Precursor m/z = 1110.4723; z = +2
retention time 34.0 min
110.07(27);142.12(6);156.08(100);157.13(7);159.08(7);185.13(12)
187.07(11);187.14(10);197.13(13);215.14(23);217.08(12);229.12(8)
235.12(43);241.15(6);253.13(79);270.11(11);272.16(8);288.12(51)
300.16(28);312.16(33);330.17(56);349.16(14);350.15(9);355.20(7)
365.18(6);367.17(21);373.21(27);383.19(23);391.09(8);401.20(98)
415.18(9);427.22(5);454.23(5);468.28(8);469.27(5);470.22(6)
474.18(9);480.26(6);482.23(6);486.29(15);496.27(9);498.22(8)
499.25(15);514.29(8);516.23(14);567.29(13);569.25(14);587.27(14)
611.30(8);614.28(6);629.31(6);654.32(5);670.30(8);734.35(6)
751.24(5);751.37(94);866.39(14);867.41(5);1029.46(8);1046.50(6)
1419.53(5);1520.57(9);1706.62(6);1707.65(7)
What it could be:
1) LTDAIDATC[Carbamidomethyl]DDYDPSSINPH - 0.99
Molecular formula: C92H138N24O38S | Calculated monoisotopic mass: 2218.9325 Da | Order not fixed by the main ion series: L1-T2, A7-D11
Identified fragments:
- y1, 156.08
- y2, 253.13
- y3, 367.17
- y4, 480.26
- y5, 567.29
- y6, 654.32
- y7, 751.37
- y8, 866.39
- y9, 1029.46
- b2, 215.14
- b3, 330.17
- b4, 401.20
- b5, 514.29
- b6, 629.31
- y2-18, 235.12
- y3-18, 349.16
- y3-17, 350.15
- y7-17, 734.35
- b2-18, 197.13
- b3-18, 312.16
- b4-18, 383.19
- b5-18, 496.27
- b6-18, 611.30
- a2, 187.14
- a4, 373.21
- a5, 486.29
- int. AI-28, 157.13
- int. DA-28, 159.08
- int. AI, 185.13
- int. DA, 187.07
- int. TD, 217.08
- int. ID, 229.12
- int. TDA-18, 270.11
- int. TDA, 288.12
- int. DAI, 300.16
- int. C[Carbamidomethyl]DD, 391.09
- int. DAID, 415.18
- int. PSSIN, 499.25
- imm. H, 110.07

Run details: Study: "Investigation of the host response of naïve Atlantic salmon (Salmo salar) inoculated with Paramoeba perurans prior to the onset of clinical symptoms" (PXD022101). Organism(s): Salmo salar. Conditions of this sample: material: blood serum. Peptides were produced with trypsin as the protease. Mass spectrometer Q Exactive, fragmentation HCD.